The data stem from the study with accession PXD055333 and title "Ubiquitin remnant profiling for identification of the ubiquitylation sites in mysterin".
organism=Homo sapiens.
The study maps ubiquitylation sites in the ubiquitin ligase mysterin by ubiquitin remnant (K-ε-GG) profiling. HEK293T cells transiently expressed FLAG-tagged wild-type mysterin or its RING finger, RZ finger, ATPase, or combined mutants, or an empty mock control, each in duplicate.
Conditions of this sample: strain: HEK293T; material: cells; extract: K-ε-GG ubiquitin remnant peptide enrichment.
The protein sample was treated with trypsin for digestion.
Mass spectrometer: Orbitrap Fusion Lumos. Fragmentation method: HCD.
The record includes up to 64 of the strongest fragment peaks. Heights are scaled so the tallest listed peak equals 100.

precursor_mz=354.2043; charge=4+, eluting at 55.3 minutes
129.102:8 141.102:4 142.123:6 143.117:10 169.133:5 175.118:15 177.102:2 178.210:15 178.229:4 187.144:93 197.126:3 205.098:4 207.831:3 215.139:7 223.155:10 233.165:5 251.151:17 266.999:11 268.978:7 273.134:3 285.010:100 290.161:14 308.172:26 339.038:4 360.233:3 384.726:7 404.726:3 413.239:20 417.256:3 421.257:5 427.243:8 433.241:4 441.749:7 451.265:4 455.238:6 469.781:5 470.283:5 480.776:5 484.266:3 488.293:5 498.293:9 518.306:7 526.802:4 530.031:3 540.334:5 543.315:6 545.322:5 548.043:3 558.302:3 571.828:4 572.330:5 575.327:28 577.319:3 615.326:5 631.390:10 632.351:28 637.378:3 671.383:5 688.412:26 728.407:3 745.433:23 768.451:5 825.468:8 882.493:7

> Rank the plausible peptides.
  TLFGLHLSQK(gg)R | secure

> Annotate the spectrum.
175.118: y1; 187.144: a2; 197.126: b2-H2O; 215.139: b2; 308.172: internal GLH; 417.256: y2; 421.257: internal GLHL; 433.241: y6-NH3(2+); 441.749: y6(2+); 451.265: internal LHLS; 455.238: internal FGLH; 498.293: y7(2+); 526.802: y8(2+); 545.322: y3; 615.326: y4-NH3; 632.351: y4; 728.407: y5-NH3; 745.433: y5; 882.493: y6

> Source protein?
Bifunctional purine biosynthesis protein ATIC (ATIC, P31939), residues 380 to 390.